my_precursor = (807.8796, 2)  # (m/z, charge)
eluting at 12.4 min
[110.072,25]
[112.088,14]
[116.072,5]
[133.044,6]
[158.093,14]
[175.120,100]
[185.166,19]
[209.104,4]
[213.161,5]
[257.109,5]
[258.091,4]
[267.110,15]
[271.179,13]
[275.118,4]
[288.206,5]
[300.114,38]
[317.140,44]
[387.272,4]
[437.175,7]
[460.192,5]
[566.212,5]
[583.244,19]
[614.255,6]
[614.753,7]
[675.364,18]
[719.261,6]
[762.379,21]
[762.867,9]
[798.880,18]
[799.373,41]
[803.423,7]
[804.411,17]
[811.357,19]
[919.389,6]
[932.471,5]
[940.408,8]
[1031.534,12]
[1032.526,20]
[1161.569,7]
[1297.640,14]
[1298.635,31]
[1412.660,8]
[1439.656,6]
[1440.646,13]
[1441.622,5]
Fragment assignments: 175.120 [y1+], 317.140 [b2+], 799.373 [precursor-NH3++], 300.114 [b2-NH3+], 1298.635 [y11+], 110.072 [immonium H], 1032.526 [y9+], 811.357 [b6+], 185.166 [int VL-CO], 583.244 [b4+], 798.880 [precursor-H2O++], 675.364 [y6+], 804.411 [y7+], 267.110 [int HE], 158.093 [y1-NH3+], 112.088 [immonium R-NH3], 271.179 [y2-NH3+], 1440.646 [b12+], 940.408 [b7+], 1412.660 [a12+], 1161.569 [y10+], 437.175 [b3-NH3+], 614.753 [b10++], 133.044 [a1+], 288.206 [y2+], 566.212 [b4-NH3+], 213.161 [int VL], 387.272 [y3+]
Putative peptide: C[+57.0215]RHEVEQ[+0.9840]GC[+57.0215]AVLR
Reliability: 98%
Other contenders: n/a
Modifications: carbamidomethylation on C1, deamidation on Q7 and carbamidomethylation on C9 | Calculated mass: 1613.7402 Da | Precursor error: +2.7 ppm | Cleavages seen: 8 of 12 | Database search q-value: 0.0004 | Precursor neutral mass: 1613.745 Da

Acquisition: Source species: Homo sapiens. Experimental condition: strain: HEK293T; material: cell lysate; genotype: transient expression of GFP-TLNRD1; treatment: GFP-TLNRD1 bait; medium: DMEM with 10% fetal bovine serum; extract: GFP-Trap pulldown. The protease used was trypsin. Which instrument and fragmentation? Orbitrap Fusion Lumos and HCD.